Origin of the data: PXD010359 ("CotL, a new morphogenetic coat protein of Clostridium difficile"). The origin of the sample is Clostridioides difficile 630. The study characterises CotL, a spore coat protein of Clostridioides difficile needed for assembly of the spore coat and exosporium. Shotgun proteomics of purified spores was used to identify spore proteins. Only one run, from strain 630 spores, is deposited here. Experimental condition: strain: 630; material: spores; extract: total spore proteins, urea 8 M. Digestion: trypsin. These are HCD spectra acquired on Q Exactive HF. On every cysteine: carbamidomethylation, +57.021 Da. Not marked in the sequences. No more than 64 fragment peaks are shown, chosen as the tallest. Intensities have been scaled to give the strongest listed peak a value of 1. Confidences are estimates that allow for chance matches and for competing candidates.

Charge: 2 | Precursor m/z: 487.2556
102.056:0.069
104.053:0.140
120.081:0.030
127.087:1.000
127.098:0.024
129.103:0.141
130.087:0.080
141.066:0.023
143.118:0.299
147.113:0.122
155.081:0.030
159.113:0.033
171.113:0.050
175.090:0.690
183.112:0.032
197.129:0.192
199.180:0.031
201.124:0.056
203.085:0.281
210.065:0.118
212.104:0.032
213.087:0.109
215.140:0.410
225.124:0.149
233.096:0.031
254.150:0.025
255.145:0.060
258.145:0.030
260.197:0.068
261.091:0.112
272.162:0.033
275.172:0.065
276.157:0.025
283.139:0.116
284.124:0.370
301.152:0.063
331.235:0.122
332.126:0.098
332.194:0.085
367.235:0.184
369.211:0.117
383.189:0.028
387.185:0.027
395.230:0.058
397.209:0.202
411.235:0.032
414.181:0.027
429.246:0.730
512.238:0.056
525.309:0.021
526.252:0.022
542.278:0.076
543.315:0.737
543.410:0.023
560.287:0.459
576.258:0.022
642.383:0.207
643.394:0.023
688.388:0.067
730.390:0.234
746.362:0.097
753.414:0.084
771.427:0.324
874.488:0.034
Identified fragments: 147.113 is y1 +K, 260.197 is y2 +I, 331.235 is y3 +A, 543.315 is y5 +PD, 272.162 is y5(2+), 642.383 is y6 +V, 771.427 is y7 +E, 203.085 is b2 +AM, 332.126 is b3 +E, 129.103 is y1-H2O, 130.087 is y1-NH3, 525.309 is y5-H2O, 753.414 is y7-H2O, 175.090 is a2, 284.124 is internal PDA, 397.209 is internal PDAI, 102.056 is imm(E), 104.053 is imm(M)
Top hit: AMEVPDAIK
Assignment confidence: 99%
Mods: none
Elemental formula: C42H72N10O14S
Calculated mass: 972.4950 Da
Precursor error: +1.7 ppm
Explained intensity: 41%
Bonds covered: 6 of 8
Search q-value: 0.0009
Organism: Clostridioides difficile
Apparently also in the isolation window: ELGIMPGGAK [z=2] - 275.172 is y3, 332.194 is y4, 429.246 is y5, 560.287 is y6, 730.390 is y8